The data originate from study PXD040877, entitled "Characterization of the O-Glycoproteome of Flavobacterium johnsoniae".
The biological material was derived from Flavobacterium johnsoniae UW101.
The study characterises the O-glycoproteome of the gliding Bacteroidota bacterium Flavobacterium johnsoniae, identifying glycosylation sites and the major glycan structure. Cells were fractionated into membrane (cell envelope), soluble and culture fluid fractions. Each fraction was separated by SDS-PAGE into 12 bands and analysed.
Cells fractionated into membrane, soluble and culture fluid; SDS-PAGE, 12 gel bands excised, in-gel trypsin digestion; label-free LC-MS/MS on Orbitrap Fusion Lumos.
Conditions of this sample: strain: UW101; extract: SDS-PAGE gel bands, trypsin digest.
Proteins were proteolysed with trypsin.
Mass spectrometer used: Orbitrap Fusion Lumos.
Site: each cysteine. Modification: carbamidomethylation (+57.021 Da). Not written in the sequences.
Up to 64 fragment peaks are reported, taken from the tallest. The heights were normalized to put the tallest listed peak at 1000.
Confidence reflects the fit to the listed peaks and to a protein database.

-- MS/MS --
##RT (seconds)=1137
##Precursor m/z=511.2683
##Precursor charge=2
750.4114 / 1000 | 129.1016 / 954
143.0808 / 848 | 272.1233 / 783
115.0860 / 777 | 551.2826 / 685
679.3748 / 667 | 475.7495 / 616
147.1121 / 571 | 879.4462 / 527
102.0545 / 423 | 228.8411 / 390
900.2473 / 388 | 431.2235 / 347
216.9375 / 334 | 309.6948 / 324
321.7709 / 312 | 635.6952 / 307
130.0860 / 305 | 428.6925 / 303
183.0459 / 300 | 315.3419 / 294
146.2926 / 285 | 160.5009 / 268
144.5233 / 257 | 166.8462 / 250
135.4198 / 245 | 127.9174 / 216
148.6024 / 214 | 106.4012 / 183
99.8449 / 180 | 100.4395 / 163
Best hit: AAEAKGEFAK - near certain, 99%
PTMs: none | Formula: C45H72N12O15 | Calculated monoisotopic mass: 1020.5240 Da | Bond coverage: 6 of 9 | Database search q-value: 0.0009 | Protein: GldM (gldM, A5FIT0) | Protein positions: 65-74 | Observed mass: 1020.522 Da
Fragment assignments: 147.1121 (y1); 551.2826 (y5); 679.3748 (y6); 750.4114 (y7); 879.4462 (y8); 475.7495 (y9^2); 143.0808 (b2); 272.1233 (b3); 129.1016 (y1-18); 130.0860 (y1-17); 431.2235 (y8-18^2); 115.0860 (a2); 102.0545 (imm(E))